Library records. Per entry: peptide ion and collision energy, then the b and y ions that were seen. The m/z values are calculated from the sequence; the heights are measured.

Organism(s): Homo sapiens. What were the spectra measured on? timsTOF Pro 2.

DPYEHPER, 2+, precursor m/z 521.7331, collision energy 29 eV
376.150/188 <b3>
401.214/1000 <y3>
505.193/262 <b4>
538.273/611 <y4>
642.252/302 <b5>
667.316/443 <y5>
830.379/81 <y6>
927.432/195 <y7>

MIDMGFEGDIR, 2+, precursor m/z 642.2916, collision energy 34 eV
245.132/298 <b2>
288.203/289 <y2>
360.159/569 <b3>
403.230/193 <y3>
460.251/183 <y4>
548.221/271 <b5>
589.294/216 <y5>
695.289/55 <b6>
736.362/115 <y6>
793.384/1000 <y7>
924.424/106 <y8>
996.380/119 <b9>
1039.451/362 <y9>
1152.535/101 <y10>

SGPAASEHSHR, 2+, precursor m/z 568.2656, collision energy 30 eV
384.188/857 <b5>
471.220/524 <b6>
536.269/238 <y4>
665.311/1000 <y5>
823.381/262 <y7>

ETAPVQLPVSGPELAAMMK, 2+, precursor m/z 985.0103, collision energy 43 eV
231.098/628 <b2>
399.187/233 <b4>
409.194/116 <y3>
480.231/384 <y4>
498.256/826 <b5>
551.268/140 <y5>
626.314/965 <b6>
664.352/465 <y6>
739.398/1000 <b7>
836.451/419 <b8>
890.447/140 <y8>
935.520/326 <b9>
1022.552/291 <b10>
1034.501/326 <y10>
1230.622/860 <y12>

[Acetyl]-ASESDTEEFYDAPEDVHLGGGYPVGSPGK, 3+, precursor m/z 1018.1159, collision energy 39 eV
330.130/849 <b3>
417.162/208 <b4>
532.189/679 <b5>
613.320/887 <y13 2+>
633.236/189 <b6>
762.279/509 <b7>
833.415/812 <y17 2+>
868.934/717 <y18 2+>
891.321/924 <b8>
926.447/1000 <y19 2+>
1007.979/434 <y20 2+>
1038.390/679 <b9>
1081.513/434 <y21 2+>
1146.034/509 <y22 2+>
1201.453/208 <b10>
1318.593/755 <y25 2+>

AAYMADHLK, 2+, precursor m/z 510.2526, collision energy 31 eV
260.197/148 <y2>
306.145/220 <b3>
397.256/478 <y3>
437.185/181 <b4>
512.283/764 <y4>
583.320/813 <y5>
714.360/1000 <y6>
760.308/55 <b7>
877.424/406 <y7>
948.461/242 <y8>

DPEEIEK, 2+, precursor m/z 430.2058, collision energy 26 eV
213.087/304 <b2>
276.155/1000 <y2>
342.130/957 <b3>
389.239/826 <y3>
471.172/522 <b4>
518.282/870 <y4>
647.325/783 <y5>
713.299/1000 <b6>
744.377/522 <y6>

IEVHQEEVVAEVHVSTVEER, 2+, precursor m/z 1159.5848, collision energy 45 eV
479.261/478 <b4>
607.320/1000 <b5>
633.320/522 <y5>
720.352/217 <y6>
1063.542/826 <b9>

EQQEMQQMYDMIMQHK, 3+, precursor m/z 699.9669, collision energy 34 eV
258.108/617 <b2>
412.230/183 <y3>
515.210/167 <b4>
543.271/600 <y4>
598.767/767 <y9 2+>
656.355/350 <y5>
726.825/1000 <y11 2+>
774.309/633 <b6>
787.395/183 <y6>
792.346/900 <y12 2+>

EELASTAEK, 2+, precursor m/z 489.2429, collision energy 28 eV
259.092/206 <b2>
276.155/103 <y2>
347.193/471 <y3>
372.177/130 <b3>
448.240/377 <y4>
535.272/516 <y5>
606.309/870 <y6>
719.393/1000 <y7>
831.373/108 <b8>
848.436/112 <y8>

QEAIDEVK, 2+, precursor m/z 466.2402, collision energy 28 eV
246.181/428 <y2>
258.108/230 <b2>
329.146/113 <b3>
375.224/532 <y3>
490.251/1000 <y4>
557.257/243 <b5>
603.335/270 <y5>
674.372/203 <y6>
785.368/162 <b7>
803.415/230 <y7>

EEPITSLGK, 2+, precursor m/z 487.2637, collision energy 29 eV
204.134/968 <y2>
259.092/839 <b2>
317.218/758 <y3>
404.250/1000 <y4>
505.298/871 <y5>
618.382/758 <y6>
715.435/823 <y7>
844.477/387 <y8>